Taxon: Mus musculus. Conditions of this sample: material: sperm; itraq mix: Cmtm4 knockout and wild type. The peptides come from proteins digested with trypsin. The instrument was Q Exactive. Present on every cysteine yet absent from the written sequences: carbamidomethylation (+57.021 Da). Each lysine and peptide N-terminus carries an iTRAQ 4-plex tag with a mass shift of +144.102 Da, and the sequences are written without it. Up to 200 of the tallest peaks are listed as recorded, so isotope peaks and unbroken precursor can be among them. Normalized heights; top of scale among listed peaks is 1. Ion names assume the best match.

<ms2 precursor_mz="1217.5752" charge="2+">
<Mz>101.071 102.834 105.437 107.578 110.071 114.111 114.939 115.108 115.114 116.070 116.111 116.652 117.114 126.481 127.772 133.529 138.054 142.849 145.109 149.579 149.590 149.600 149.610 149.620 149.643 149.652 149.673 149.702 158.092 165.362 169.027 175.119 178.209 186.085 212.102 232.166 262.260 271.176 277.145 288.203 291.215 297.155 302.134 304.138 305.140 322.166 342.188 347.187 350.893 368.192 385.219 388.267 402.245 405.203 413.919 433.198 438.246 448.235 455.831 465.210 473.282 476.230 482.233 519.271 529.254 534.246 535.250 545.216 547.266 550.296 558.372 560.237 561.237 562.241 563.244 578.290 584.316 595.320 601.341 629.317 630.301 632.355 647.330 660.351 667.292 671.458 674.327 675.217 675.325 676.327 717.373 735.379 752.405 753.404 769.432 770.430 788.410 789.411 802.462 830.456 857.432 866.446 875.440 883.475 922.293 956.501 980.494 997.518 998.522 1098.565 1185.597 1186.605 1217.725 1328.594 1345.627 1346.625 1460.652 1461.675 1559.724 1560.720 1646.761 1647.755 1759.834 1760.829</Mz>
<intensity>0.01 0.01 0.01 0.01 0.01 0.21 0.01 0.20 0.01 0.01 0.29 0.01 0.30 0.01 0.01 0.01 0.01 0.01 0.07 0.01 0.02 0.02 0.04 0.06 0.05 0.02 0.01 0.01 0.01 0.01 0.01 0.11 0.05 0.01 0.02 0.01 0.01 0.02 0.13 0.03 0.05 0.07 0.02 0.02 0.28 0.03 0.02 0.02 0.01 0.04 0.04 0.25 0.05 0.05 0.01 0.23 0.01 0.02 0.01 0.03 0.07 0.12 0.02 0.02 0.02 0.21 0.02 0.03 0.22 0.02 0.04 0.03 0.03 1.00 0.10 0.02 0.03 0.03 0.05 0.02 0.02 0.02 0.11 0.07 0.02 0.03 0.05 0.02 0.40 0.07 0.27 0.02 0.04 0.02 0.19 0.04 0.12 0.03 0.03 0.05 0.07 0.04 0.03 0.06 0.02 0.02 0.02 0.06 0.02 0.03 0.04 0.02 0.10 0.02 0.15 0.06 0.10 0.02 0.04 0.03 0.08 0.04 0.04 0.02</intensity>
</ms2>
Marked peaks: 175.119 = y1 +R, 288.203 = y2 +L, 402.245 = y3 +N, 473.282 = y4 +A, 601.341 = y5 +Q, 769.432 = y7 +PA, 883.475 = y8 +N, 997.518 = y9 +N, 1098.565 = y10 +T, 1185.597 = y11 +S, 1345.627 = y12 +C, 1460.652 = y13 +D, 1559.724 = y14 +V, 1646.761 = y15 +S, 1759.834 = y16 +L, 305.140 = b1 +C, 433.198 = b2 +Q, 562.241 = b3 +E, 675.325 = b4 +I, 788.410 = b5 +L, 875.440 = b6 +S, 158.092 = y1-NH3, 271.176 = y2-NH3, 385.219 = y3-NH3, 584.316 = y5-NH3, 752.405 = y7-NH3, 866.446 = y8-NH3, 980.494 = y9-NH3, 1328.594 = y12-NH3, 545.216 = b3-NH3, 857.432 = b6-H2O, 956.501 = b7-H2O, 277.145 = a1, 405.203 = a2, 534.246 = a3, 647.330 = a4, 212.102 = int(NP), 297.155 = int(PAQ), 302.134 = int(SVD), 368.192 = int(PAQA), 482.233 = int(PAQAN), 595.320 = int(PAQANL), 101.071 = Q immonium, 145.109 = whole tag, 114.111 = reporter ion, 115.108 = reporter ion, 115.114 = reporter ion, 116.111 = reporter ion, 117.114 = reporter ion, 535.250 = a3 isotope, 563.244 = b3 isotope, 676.327 = b4 isotope, 753.404 = y7-NH3 isotope, 770.430 = y7 isotope, 789.411 = b5 isotope, 998.522 = y9 isotope, 1186.605 = y11 isotope, 1346.625 = y12 isotope, 1560.720 = y14 isotope, 1647.755 = y15 isotope, 1760.829 = y16 isotope
Interpretation: CQEILSVDCSTNNPAQANLR, 0.99
Formula: C95[13C]3H164N31[15N]O36S2
Mass error: -5.7 ppm
Backbone bonds with an ion: 18 of 19
Source protein: Clusterin (Clu, Q06890)
Precursor neutral mass: 2433.136 Da
Stretches of unproven order: P14-A15